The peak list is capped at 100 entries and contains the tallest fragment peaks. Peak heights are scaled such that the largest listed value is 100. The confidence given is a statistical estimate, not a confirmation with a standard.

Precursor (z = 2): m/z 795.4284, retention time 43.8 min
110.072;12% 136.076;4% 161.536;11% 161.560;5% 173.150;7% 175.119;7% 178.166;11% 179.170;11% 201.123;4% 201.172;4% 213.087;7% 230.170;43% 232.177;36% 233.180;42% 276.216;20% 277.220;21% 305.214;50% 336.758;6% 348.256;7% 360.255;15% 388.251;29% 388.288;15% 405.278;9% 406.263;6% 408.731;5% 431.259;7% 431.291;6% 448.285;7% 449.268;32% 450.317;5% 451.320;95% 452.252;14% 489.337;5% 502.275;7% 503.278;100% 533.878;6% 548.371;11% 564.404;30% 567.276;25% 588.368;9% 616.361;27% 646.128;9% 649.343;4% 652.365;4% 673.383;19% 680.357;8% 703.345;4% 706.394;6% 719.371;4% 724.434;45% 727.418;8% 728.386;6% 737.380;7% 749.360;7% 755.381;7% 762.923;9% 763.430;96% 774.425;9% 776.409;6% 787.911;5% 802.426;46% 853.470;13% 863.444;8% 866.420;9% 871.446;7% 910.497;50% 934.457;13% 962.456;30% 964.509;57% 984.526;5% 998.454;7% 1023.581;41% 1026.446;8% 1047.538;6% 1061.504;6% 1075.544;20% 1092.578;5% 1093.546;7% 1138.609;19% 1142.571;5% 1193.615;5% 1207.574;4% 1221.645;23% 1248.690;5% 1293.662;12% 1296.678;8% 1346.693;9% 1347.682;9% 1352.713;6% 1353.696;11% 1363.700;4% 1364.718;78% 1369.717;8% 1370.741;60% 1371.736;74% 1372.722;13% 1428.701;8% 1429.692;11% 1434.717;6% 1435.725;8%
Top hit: [TMTpro]-M[Oxidation]DLGEC[Carbamidomethyl]LK[TMTpro]
Conf.: firm
Modifications: a TMTpro tag on the N-terminus, oxidation on M1, carbamidomethylation on C6 and a TMTpro tag on K8
Monoisotopic mass: 1588.8450 Da
Precursor error: -1.7 ppm
Intensity explained: 44%
Protein match: Putative RNA-binding protein Luc7-like 2 (LUC7L2, Q9Y383)
Residues: 54-61
Taxon: Homo sapiens
Interpreted peaks:
whole tag: 305.214
y1: 451.320
b1: 452.252
b2-CH4SO: 503.278
y2: 564.404
b2: 567.276
b3-CH4SO: 616.361
a3: 652.365
b4-CH4SO: 673.383
b3: 680.357
b4-H2O: 719.371
y3: 724.434
b4: 737.380
parent-CH4SO++: 763.430
b5-CH4SO: 802.426
y4: 853.470
b5: 866.420
y5: 910.497
b6-CH4SO: 962.456
a6: 998.454
y6: 1023.581
b6: 1026.446
b7-CH4SO: 1075.544
y7: 1138.609

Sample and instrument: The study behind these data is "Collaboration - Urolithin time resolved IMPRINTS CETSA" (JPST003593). organism=Homo sapiens. HEK293 cells treated, heat-challenged (IMPRINTS-CETSA), soluble proteins digested, TMT16-labelled, pooled and fractionated offline; fractions analysed by LC-MS/MS on a Q Exactive. Experimental condition: strain: HEK293; material: cells; fraction: 8. Protease for the digest: trypsin. Fragmentation by HCD; spectra measured on Q Exactive.